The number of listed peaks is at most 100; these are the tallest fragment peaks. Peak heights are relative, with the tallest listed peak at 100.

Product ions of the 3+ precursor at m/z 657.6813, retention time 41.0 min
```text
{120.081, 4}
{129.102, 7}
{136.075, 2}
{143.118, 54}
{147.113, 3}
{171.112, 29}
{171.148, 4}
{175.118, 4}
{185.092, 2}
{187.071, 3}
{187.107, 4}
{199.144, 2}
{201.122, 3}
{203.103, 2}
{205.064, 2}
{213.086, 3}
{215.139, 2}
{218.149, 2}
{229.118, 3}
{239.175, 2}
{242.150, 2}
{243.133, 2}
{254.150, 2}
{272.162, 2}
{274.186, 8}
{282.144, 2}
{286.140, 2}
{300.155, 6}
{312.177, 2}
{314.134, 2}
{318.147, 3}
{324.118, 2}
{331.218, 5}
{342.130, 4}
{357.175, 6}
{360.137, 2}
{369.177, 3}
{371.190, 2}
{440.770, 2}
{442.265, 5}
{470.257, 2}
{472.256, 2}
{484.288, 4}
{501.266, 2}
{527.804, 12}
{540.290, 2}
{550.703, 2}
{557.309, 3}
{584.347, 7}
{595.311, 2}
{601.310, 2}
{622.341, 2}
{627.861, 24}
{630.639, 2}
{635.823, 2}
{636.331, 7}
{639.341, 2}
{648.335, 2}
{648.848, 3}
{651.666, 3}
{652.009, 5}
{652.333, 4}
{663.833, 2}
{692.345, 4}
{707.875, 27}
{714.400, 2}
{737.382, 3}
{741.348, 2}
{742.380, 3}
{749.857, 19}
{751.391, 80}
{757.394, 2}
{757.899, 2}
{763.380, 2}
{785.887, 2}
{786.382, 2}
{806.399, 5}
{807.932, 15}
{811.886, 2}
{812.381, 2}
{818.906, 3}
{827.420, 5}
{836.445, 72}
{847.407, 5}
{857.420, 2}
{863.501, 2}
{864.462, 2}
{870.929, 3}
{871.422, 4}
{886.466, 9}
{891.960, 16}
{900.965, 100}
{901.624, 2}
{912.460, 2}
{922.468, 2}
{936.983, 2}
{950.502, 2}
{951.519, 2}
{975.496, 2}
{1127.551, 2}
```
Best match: AVEGLSC[Carbamidomethyl]SISSPLLPERR - 99%
Matched intensity: 72% | Bonds covered: 14 of 17 | Stretches of unproven order: P12-L14, P15-E16
Labelled peaks: 900.965 [y16(2+)]; 751.391 [y13(2+)]; 836.445 [y15(2+)]; 143.118 [a2]; 171.112 [b2]; 707.875 [y12(2+)]; 627.861 [y11(2+)]; 891.960 [y16-H2O(2+)]; 807.932 [y14(2+)]; 527.804 [y9(2+)]; 584.347 [y10(2+)]; 357.175 [b4]; 300.155 [b3]; 442.265 [a5]; 331.218 [y2]; 652.009 [prec-NH3(3+)]; 175.118 [y1]; 484.288 [y8(2+)]; 742.380 [y13-H2O(2+)]; 187.071 [EG internal]; 201.122 [LS internal]; 557.309 [y4]; 229.118 [VE internal]; 540.290 [y4-NH3]; 470.257 [b5]; 282.144 [b3-H2O]; 440.770 [y7(2+)]; 185.092 [SP internal]; 286.140 [VEG internal]; 272.162 [a3]; 950.502 [y17(2+)]; 863.501 [y7-NH3]

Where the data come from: Sample details: run type: standard. Dissociation method: HCD. The peptides are synthetic standards.